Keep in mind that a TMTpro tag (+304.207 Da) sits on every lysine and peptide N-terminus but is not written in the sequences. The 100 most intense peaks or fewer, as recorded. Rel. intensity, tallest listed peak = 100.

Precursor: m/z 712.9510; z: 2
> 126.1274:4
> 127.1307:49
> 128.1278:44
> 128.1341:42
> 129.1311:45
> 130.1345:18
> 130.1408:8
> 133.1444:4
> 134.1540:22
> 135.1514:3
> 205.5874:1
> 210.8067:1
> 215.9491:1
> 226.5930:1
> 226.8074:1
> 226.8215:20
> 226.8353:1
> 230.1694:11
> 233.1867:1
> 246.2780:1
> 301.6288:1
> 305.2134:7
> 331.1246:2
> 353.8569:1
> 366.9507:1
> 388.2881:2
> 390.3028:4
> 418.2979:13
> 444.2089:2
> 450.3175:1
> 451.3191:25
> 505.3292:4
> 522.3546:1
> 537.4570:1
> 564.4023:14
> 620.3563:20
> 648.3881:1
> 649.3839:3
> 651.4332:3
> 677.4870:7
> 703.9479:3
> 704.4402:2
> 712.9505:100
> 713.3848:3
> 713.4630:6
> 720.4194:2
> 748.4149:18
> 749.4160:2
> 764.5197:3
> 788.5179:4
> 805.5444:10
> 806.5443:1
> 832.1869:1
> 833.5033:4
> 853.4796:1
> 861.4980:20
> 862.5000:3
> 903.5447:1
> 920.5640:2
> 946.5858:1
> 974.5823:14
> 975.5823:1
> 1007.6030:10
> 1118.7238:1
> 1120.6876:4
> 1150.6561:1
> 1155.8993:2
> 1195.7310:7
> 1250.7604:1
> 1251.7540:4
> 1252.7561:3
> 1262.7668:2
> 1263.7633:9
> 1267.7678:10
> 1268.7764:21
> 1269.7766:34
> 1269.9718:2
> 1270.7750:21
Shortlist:
* LSDQIIK 99%
Modifications: only the fixed ones | Monoisotopic mass: 1423.8896 Da | Error: -1.5 ppm | Share of listed intensity explained: 73% | Bonds covered: 6 of 6 | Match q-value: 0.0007 | Precursor neutral mass: 1423.887 Da | Stretches of unproven order: none
Identified fragments:
126.1274 → reporter
127.1307 → reporter
128.1278 → reporter
128.1341 → reporter
129.1311 → reporter
130.1345 → reporter
130.1408 → reporter
133.1444 → reporter
134.1540 → reporter
135.1514 → reporter
305.2134 → intact tag
331.1246 → SDQ internal
390.3028 → a(1)
418.2979 → b(1)
444.2089 → SDQI internal
451.3191 → y(1)
505.3292 → b(2)
564.4023 → y(2)
620.3563 → b(3)
677.4870 → y(3)
703.9479 → p-H2O++
704.4402 → p-NH3++
712.9505 → p++
720.4194 → a(4)
748.4149 → b(4)
749.4160 → b(4) iso1
788.5179 → y(4)-NH3
805.5444 → y(4)
806.5443 → y(4) iso1
833.5033 → a(5)
861.4980 → b(5)
862.5000 → b(5) iso1
903.5447 → y(5)-NH3
920.5640 → y(5)
946.5858 → a(6)
974.5823 → b(6)
975.5823 → b(6) iso1
1007.6030 → y(6)

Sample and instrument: enzyme=trypsin. Measurements were performed with Orbitrap Fusion Lumos as the instrument.